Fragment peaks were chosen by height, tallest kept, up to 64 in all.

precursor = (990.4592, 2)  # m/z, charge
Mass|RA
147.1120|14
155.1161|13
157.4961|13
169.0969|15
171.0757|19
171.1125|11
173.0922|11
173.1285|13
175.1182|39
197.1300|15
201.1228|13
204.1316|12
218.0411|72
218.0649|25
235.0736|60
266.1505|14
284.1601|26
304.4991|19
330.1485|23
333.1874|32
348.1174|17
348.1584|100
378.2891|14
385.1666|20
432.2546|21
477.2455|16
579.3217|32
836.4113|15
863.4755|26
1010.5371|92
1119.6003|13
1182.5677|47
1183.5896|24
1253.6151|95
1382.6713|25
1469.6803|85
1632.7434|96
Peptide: M[Oxidation]SIYSEAGDFGNIFVTGR [0.99]
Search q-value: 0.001
From protein: Synaptotagmin-like protein 4 (SYTL4, Q96C24)
Organism: Homo sapiens
Peak annotations: b2-CH4SO 171.0757 | int SI-CO 173.1285 | y1 175.1182 | int SI 201.1228 | b2 235.0736 | b3-CH4SO 284.1601 | b3-H2O 330.1485 | y3 333.1874 | b3 348.1584 | y4 432.2546 | y5 579.3217 | y8 863.4755 | y9 1010.5371 | y11 1182.5677 | y12 1253.6151 | y13 1382.6713 | y14 1469.6803 | y15 1632.7434

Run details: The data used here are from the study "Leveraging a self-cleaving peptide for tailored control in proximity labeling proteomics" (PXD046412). Source species: Homo sapiens. Protein digestion was performed with trypsin. Analysis was carried out on Q Exactive HF. Fragment m/z values are singly charged equivalents where a charge could be assigned, and as recorded otherwise.